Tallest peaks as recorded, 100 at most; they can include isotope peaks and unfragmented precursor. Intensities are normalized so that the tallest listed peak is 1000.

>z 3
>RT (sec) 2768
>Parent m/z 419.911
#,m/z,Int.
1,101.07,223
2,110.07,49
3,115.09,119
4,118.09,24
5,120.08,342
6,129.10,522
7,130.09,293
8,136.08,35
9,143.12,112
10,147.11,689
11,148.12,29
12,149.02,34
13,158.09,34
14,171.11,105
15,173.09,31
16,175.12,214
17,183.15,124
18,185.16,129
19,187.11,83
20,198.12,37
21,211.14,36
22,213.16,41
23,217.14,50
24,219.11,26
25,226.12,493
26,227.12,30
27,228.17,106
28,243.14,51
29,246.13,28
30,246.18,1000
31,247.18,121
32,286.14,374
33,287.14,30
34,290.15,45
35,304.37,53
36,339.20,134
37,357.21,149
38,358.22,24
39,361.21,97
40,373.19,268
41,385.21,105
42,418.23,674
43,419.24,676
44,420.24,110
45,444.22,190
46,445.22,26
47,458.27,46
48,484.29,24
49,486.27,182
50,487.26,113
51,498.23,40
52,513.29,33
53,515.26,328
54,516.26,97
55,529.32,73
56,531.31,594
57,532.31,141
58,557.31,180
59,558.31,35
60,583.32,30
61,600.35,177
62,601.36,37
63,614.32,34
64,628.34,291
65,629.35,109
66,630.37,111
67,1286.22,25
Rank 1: LPQFAAVLGDVK
Certainty: 99%
Modified residues: none | Elemental formula: C59H96N14O16 | Monoisotopic mass: 1256.7129 Da | Intensity explained: 79% | Source protein: GST C-terminal domain-containing protein (PCOR1329_LOCUS51177, A0ABN9USA5) | Location: 202-213 | Measured neutral mass: 1256.711 Da | Residues the ladder does not order: L1-P2
Peak labels: 147.11 y1, 246.18 y2, 361.21 y3, 418.23 y4, 531.31 y5, 211.14 b2, 339.20 b3, 486.27 b4, 557.31 b5, 628.34 b6, 129.10 y1-H2O, 130.09 y1-NH3, 228.17 y2-H2O, 183.15 a2, 458.27 a4, 600.35 a6, 143.12 internal AV-CO, 171.11 internal AV, 185.16 internal VL-CO, 198.12 internal PQ-CO, 213.16 internal VL, 219.11 internal FA, 226.12 internal PQ, 286.14 internal LGD, 290.15 internal FAA, 373.19 internal PQF, 385.21 internal VLGD, 444.22 internal PQFA, 515.26 internal PQFAA, 101.07 immonium Q, 120.08 immonium F, 148.12 y1 isotope, 227.12 internal PQ isotope, 247.18 y2 isotope, 287.14 internal LGD isotope, 445.22 internal PQFA isotope, 516.26 internal PQFAA isotope, 532.31 y5 isotope, 558.31 b5 isotope, 601.36 a6 isotope, 629.35 b6 isotope

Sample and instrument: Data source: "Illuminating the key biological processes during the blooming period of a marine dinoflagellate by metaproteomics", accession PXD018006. The sample comes from Prorocentrum donghaiense. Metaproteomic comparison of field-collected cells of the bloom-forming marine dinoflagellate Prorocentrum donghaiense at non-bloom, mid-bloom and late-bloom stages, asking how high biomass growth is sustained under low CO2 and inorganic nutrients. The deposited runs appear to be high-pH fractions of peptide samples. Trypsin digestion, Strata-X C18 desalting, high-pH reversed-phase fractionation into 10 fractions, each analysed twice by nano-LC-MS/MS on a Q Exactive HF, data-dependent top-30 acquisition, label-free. Sample details: material: cells (field phytoplankton); setting: coastal sea, dinoflagellate bloom area; extract: tryptic peptides, high-pH reversed-phase fraction. Digested with trypsin. Tandem mass spectra were obtained on Q Exactive HF by means of HCD fragmentation.